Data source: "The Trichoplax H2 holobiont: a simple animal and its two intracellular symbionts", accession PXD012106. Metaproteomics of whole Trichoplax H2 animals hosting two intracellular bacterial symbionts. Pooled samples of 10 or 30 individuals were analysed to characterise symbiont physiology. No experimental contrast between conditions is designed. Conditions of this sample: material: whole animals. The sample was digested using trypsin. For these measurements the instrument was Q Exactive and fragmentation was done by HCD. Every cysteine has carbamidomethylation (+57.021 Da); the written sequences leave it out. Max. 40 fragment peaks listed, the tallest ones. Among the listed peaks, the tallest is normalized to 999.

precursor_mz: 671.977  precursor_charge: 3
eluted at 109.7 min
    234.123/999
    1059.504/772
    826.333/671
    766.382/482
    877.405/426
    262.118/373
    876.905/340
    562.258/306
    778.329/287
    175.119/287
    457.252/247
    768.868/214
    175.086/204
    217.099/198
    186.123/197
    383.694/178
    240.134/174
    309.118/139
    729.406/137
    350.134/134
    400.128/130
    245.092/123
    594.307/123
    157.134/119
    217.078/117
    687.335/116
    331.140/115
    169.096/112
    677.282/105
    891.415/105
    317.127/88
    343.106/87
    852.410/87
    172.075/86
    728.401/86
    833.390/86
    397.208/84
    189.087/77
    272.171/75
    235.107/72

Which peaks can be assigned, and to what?
y1 (175.119), y5 (562.258), y6 (677.282), y7 (778.329), y8 (891.415), y10 (1059.504), y11++ (594.307), y13++ (687.335), y14++ (768.868), y15++ (833.390), y16++ (876.905), b2 (262.118), b2-NH3 (245.092), b3-H2O (331.140), a2 (234.123), int PA (169.096), int FS-H2O (217.099), int FS (235.107), int EYG (350.134), y16++ isotope (877.405)

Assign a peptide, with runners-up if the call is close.
- NFSEYGEKPAITDANSDR	very high, 99%

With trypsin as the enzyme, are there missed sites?
No, none.